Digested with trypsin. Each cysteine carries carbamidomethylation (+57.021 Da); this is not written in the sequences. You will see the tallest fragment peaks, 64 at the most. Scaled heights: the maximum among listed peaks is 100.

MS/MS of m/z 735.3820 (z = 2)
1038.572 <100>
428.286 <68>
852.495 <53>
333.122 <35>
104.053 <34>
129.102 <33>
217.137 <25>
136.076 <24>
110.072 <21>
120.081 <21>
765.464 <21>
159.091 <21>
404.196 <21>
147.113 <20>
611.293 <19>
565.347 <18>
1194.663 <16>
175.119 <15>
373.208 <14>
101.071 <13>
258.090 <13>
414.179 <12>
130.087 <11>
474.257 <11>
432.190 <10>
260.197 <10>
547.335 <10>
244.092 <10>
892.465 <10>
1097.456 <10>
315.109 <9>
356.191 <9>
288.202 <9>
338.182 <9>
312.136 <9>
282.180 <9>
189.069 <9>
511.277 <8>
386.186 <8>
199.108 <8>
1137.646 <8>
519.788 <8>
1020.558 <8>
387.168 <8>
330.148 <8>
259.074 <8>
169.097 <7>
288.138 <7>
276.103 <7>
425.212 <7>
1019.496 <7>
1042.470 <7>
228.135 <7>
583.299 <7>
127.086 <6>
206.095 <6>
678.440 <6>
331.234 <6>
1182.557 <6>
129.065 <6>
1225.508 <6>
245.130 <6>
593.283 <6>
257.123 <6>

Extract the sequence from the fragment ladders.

In neutral form, the 2+ precursor at m/z 735.3820 has a mass of 1468.749 Da.

Reading from the C-terminal end, the y series starts at water plus a proton (19.018):
y1 147.113: +128.095 = K
y2 260.197: +113.084 = L/I
y3 331.234: +71.037 = A
y4 428.286: +97.052 = P
y5 565.347: +137.061 = H
y6 678.440: +113.093 = L/I
y7 765.464: +87.024 = S
y8 852.495: +87.031 = S
y9 1038.572: +186.077 = W
y10 1137.646: +99.074 = V
y11 1194.663: +57.017 = G
Difference between MH+ and the last y ion: 275.09 = tentatively M(+15.99) + Q, order unknown

The b ions, taken from the N-terminus, build up from a proton (1.007):
b 276.103: +275.096 = tentatively M(+15.99) + Q, order unknown
b 333.122: +57.019 = G
b 432.190: +99.068 = V
b 1042.470: +610.280 = an unassigned stretch

That gives <275.096>GVWSSLHPALK; these steps do not settle the rest. Leu and Ile weigh the same, so both are written L.

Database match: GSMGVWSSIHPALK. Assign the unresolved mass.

GSM accounts for the 275.096 gap (calc. 275.094).
Its calculated mass is 1468.750 Da, and the precursor gives 1468.749.

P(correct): 99%
Peak assignments: y1 +K 147.113; y2 +L 260.197; y3 +A 331.234; y4 +P 428.286; y5 +H 565.347; y6 +I 678.440; y7 +S 765.464; y8 +S 852.495; y9 +W 1038.572; y9^2 519.788; y10 +V 1137.646; y11 +G 1194.663; b3 +GSM 276.103; b4 +G 333.122; b5 +V 432.190; b10 1042.470; y1-H2O 129.102; y1-NH3 130.087; y9-H2O 1020.558; y9-NH3^2 511.277; b3-H2O 258.090; b4-H2O 315.109; b5-H2O 414.179; a5 404.196; int(PA) 169.097; int(MG) 189.069; int(PAL) 282.180; int(MGV) 288.138; int(SIH) 338.182; int(SSIH) 425.212; M immonium 104.053; H immonium 110.072; W immonium 159.091